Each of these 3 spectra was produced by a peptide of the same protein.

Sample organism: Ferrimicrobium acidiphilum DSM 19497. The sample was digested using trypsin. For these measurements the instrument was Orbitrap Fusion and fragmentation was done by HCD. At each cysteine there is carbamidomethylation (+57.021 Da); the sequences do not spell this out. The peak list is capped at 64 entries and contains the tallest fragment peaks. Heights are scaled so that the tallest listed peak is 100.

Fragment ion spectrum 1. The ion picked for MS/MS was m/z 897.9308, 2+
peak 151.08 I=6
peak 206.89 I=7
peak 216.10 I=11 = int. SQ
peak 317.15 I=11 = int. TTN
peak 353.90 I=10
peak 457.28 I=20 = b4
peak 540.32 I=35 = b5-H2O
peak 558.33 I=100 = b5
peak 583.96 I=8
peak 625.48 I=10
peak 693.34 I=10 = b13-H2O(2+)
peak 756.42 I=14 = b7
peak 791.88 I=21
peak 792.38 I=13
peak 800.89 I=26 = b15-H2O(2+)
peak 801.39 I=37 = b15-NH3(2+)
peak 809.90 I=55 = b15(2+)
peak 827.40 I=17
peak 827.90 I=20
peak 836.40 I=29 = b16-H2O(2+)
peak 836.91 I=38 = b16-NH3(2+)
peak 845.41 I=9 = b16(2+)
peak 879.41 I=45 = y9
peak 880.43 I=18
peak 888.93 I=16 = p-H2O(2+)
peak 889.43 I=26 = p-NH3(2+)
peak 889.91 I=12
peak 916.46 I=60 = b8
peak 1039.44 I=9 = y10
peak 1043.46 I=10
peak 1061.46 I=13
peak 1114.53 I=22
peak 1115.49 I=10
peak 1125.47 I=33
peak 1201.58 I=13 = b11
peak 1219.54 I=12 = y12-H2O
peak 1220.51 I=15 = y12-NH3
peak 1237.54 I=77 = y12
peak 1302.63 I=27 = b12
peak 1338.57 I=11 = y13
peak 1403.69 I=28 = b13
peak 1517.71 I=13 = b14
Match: KSQLTPTCPTSTTNTAS
Reliability: 99%
Other candidates: none found

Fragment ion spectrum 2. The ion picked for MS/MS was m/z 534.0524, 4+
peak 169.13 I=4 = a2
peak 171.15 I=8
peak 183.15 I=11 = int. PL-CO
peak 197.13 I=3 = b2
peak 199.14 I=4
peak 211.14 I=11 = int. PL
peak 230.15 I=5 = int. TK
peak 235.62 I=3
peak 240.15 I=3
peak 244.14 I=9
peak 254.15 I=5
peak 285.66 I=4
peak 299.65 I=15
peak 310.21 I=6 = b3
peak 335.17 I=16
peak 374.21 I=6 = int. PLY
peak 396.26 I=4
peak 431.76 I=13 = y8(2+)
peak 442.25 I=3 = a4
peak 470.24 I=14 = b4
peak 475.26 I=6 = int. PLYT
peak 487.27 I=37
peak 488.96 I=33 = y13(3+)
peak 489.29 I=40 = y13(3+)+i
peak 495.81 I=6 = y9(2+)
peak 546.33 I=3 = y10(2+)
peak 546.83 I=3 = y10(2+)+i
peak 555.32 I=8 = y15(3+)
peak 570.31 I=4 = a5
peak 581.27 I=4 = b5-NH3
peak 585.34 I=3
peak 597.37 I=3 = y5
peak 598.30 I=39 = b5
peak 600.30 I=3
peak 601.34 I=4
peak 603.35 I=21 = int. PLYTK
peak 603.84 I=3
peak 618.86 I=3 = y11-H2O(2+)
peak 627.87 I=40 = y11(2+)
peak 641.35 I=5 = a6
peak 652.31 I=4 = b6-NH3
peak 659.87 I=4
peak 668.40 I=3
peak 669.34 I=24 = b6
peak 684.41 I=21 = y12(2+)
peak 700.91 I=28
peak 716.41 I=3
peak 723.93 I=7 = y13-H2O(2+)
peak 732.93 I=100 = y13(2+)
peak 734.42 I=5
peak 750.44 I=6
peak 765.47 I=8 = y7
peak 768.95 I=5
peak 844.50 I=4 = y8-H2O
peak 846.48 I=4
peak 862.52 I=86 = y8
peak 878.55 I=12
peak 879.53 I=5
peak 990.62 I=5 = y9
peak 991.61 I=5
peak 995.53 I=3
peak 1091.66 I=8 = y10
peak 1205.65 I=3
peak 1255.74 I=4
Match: PVLCQAPLYTKPPASLHLK
Reliability: 99%
Other candidates: none found

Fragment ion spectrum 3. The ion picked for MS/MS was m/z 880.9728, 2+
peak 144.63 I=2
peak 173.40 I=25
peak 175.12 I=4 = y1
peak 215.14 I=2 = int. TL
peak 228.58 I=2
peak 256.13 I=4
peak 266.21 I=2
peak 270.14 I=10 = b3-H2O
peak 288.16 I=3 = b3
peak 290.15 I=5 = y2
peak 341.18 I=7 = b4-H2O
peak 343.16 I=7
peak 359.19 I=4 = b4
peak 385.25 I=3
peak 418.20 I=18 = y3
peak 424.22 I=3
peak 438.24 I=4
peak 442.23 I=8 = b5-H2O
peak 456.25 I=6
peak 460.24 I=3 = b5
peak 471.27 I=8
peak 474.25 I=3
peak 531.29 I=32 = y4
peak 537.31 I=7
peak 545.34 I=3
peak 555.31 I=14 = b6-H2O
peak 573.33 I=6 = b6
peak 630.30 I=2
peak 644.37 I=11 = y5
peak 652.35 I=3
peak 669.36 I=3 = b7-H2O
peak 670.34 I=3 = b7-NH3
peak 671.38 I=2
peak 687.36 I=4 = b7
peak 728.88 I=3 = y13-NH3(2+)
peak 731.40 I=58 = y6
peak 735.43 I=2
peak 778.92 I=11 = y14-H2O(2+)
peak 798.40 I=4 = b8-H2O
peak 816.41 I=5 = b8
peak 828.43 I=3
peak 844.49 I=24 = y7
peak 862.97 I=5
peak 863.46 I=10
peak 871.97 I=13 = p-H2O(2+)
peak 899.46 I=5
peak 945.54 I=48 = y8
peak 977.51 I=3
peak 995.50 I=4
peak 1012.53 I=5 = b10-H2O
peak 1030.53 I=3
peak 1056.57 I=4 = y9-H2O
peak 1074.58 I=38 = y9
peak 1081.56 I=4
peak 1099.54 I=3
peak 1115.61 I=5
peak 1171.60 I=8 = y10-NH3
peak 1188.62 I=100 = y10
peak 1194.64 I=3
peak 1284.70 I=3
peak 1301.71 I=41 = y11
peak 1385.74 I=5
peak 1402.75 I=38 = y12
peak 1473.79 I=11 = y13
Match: VSTATLNETISIIQN(deam)R
Reliability: 95%
Other candidates: none found

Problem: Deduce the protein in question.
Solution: Protein translocase subunit SecD (secD, A0A0D8FXC6).

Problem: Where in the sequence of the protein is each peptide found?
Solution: VSTATLNETISIIQNR (51-66), PVLCQAPLYTKPPASLHLK (111-129), KSQLTPTCPTSTTNTAS (130-146).

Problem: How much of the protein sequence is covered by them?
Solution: Of the 500 residues in the protein, the peptides cover 52, or 10%.